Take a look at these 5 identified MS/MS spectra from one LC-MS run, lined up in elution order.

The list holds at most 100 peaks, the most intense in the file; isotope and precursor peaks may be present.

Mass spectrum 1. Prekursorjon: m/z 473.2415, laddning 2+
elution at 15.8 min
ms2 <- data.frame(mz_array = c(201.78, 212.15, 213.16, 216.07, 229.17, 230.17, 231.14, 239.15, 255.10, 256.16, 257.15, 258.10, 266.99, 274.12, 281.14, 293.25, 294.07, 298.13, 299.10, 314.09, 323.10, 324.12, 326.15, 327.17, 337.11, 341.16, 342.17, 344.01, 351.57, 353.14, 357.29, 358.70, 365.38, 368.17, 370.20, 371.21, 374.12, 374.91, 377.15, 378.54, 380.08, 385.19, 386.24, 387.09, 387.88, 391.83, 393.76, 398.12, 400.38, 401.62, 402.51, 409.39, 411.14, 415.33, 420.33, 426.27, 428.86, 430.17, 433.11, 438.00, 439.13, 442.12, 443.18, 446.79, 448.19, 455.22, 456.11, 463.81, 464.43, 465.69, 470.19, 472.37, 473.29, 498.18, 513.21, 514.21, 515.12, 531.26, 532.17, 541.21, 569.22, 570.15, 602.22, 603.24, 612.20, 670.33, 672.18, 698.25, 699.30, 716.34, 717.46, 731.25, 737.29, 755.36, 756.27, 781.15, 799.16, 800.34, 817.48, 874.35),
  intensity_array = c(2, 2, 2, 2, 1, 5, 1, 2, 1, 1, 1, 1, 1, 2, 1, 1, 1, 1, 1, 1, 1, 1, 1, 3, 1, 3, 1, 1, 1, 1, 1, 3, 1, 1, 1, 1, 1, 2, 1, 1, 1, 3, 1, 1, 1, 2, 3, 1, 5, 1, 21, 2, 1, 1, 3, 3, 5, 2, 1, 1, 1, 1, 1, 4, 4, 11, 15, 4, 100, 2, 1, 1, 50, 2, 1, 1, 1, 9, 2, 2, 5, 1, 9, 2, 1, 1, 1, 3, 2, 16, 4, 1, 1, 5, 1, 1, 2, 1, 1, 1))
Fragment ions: 274.12 y2 +VR, 402.51 y3 +Q, 531.26 y4 +E, 602.22 y5 +A, 716.34 y6 +N, 358.70 y6²⁺, 409.39 y7²⁺ +T, 230.17 b3 +AGT, 385.19 y3-NH3, 698.25 y6-H2O, 327.17 b4-NH3, 464.43 precursor-H2O²⁺, 386.24 y3-NH3 M+1, 532.17 y4 M+1, 603.24 y5 M+1, 699.30 y6-H2O M+1, 717.46 y6 M+1
Hits: {"AGTNAEQVR": "very high"}

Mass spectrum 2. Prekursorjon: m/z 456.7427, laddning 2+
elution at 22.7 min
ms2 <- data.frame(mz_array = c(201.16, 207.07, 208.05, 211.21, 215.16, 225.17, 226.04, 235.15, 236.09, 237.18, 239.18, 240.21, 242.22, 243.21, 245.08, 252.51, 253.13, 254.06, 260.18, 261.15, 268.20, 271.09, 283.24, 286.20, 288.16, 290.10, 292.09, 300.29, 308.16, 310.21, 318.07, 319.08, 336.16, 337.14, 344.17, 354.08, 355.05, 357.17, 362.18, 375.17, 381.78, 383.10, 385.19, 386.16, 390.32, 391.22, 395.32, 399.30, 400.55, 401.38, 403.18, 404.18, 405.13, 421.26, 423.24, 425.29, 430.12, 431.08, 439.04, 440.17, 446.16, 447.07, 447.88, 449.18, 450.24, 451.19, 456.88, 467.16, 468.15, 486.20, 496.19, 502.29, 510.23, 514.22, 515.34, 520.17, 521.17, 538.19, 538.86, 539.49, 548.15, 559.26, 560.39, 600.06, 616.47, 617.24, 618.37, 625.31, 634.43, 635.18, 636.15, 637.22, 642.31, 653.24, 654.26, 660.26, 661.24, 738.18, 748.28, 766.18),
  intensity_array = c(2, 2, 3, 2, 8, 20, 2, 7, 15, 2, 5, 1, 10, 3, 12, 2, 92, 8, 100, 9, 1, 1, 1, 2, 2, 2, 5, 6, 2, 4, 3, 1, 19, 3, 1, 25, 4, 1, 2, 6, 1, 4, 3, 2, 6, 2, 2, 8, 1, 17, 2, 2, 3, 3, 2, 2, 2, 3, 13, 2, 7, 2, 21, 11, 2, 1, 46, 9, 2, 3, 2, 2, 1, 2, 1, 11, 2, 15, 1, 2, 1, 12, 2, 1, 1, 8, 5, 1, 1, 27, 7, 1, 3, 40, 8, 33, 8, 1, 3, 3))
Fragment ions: 260.18 y2 +IK, 375.17 y3 +D, 446.16 y4 +A, 559.26 y5 +L, 660.26 y6 +T, 253.13 b2 +DH, 354.08 b3 +T, 467.16 b4 +L, 538.19 b5 +A, 653.24 b6 +D, 242.22 y2-H2O, 642.31 y6-H2O, 336.16 b3-H2O, 449.18 b4-H2O, 520.17 b5-H2O, 635.18 b6-H2O, 748.28 b7-H2O, 225.17 a2 or b4-H2O²⁺, 447.88 precursor-H2O²⁺, 355.05 b3 M+1, 447.07 y4 M+1, 450.24 b4-H2O M+1, 468.15 b4 M+1, 521.17 b5-H2O M+1, 560.39 y5 M+1, 636.15 b6-H2O M+1, 654.26 b6 M+1, 661.24 y6 M+1
Hits: {"DHTLADIK": "very high"}

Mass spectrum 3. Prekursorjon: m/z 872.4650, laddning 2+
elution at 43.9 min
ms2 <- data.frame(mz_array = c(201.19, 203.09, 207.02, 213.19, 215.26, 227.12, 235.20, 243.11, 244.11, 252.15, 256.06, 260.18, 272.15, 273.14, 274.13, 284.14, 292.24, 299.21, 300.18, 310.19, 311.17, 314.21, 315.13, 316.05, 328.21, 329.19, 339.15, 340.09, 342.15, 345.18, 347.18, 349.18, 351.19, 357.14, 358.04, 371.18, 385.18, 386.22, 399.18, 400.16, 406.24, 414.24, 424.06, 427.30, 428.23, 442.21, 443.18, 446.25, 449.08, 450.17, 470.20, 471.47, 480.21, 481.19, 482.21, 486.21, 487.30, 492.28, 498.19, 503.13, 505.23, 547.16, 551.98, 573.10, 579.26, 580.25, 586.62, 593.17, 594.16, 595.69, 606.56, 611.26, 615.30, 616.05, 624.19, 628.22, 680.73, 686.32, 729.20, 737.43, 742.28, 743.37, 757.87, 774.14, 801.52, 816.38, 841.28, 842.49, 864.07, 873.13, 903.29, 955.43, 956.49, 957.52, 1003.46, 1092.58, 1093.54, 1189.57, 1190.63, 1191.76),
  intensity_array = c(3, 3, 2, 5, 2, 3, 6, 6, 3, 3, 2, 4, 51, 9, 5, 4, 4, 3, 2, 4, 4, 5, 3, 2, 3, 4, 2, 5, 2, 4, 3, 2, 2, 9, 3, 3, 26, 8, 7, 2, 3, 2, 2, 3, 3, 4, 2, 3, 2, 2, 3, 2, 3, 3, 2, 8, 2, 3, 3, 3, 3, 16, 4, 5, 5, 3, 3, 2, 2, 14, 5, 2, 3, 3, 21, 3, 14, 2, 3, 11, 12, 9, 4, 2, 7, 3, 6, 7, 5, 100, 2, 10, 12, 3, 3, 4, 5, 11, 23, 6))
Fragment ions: 345.18 y3 +GIR, 492.28 y4 +F, 579.26 y5 +S, 742.28 y6 +Y, 841.28 y7 +V, 955.43 y8 +N, 1092.58 y9 +H, 547.16 y9²⁺, 1189.57 y10 +P, 624.19 y11²⁺ +G, 801.52 y14²⁺ +ELI, 272.15 b3 +AAE, 385.18 b4 +L, 498.19 b5 +I, 328.21 y3-NH3, 480.21 b5-H2O, 357.14 a4, 470.20 a5, 386.22 b4 M+1
Hits: {"AAELIGPHNVYSFGIR": "very high"}

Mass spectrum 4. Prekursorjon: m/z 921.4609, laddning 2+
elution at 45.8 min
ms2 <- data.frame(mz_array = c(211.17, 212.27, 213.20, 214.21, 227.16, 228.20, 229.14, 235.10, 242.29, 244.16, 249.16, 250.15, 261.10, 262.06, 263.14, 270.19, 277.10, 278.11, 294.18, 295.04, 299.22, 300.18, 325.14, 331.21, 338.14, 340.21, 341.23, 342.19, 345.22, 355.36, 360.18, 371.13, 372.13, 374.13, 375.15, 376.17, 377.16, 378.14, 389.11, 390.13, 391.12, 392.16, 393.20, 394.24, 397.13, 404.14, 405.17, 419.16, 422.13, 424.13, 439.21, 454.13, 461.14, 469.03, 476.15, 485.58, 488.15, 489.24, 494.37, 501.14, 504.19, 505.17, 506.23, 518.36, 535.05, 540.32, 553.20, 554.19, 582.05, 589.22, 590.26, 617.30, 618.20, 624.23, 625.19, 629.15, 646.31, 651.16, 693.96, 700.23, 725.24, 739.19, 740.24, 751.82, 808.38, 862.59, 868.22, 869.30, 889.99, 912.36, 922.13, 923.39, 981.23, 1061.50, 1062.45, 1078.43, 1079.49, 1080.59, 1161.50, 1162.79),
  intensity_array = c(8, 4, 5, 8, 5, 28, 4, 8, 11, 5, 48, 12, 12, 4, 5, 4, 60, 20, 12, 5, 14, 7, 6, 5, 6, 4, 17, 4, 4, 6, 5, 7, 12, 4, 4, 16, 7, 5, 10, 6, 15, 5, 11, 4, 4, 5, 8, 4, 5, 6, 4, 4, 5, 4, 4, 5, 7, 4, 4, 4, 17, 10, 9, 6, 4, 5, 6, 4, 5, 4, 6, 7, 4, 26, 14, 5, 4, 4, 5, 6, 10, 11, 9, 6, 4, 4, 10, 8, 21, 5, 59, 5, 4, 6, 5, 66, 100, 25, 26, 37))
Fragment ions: 338.14 y2 +YR, 439.21 y3 +T, 553.20 y4 +N, 624.23 y5 +A, 739.19 y6 +D, 868.22 y7 +E, 1078.43 y9 +PL, 277.10 b2 +LY, 376.17 b3 +V, 504.19 b4 +Q, 617.30 b5 +I, 422.13 y3-NH3, 249.16 a2, 476.15 a4, 589.22 a5, 625.19 y5 M+1
Hits: {"LYVQIM(+15.99)PLEDANTYR": "very high"}

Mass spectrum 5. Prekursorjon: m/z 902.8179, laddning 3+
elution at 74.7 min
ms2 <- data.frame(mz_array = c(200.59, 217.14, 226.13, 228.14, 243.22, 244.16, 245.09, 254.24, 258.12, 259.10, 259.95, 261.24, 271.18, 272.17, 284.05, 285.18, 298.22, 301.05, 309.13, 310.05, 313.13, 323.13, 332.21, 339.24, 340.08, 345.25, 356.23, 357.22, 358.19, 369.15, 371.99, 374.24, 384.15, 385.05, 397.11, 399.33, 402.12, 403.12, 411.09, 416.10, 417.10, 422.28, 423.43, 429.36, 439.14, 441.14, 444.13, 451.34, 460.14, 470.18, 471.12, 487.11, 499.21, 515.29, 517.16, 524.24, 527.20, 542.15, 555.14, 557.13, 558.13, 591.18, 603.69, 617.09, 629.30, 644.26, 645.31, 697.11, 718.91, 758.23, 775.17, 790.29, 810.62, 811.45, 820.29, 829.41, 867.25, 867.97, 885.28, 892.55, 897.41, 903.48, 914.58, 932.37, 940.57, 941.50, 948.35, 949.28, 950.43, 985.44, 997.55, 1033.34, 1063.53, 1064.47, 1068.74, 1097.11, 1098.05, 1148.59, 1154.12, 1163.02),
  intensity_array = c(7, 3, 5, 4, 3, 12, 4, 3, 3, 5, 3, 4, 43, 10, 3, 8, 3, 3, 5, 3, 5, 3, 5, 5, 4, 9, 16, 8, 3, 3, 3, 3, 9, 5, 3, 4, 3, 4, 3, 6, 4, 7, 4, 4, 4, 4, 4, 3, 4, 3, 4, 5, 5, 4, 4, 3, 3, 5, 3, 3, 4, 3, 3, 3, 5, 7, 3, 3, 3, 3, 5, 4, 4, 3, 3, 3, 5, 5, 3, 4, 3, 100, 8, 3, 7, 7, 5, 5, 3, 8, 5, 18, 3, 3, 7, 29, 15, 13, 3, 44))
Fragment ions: 244.16 y2 +PK, 345.25 y3 +T, 460.14 y4 +D, 948.35 y8, 1063.53 y9 +D, 517.16 y14³⁺, 810.62 y15²⁺ +A, 867.25 y16²⁺ +L, 940.57 y17²⁺ +F, 271.18 b3 +VGN, 384.15 b4 +I, 515.29 b5 +M, 226.13 y2-H2O, 243.22 a3, 356.23 a4, 1064.47 y9 M+1
Hits: {"VGNIMGAALFLALASTIDQGRFDTPK": "very high"}

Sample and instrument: The sample analysed here came from Bacillus subtilis subsp. subtilis NCIB 3610 = ATCC 6051 = DSM 10. Time-resolved study of metabolic remodeling during pellicle biofilm development in Bacillus subtilis, combining metabolomics, transcriptomics and proteomics. Biofilm cells were sampled at time points from 8 to 32 hours of growth; these runs are proteomic analyses of late biofilm time points. The sample: strain: NCIB 3610; material: pellicle biofilm cells; time: 28 h. The digesting enzyme was trypsin. Fragmentation type: HCD. Fragment m/z values are accurate only to about 0.5.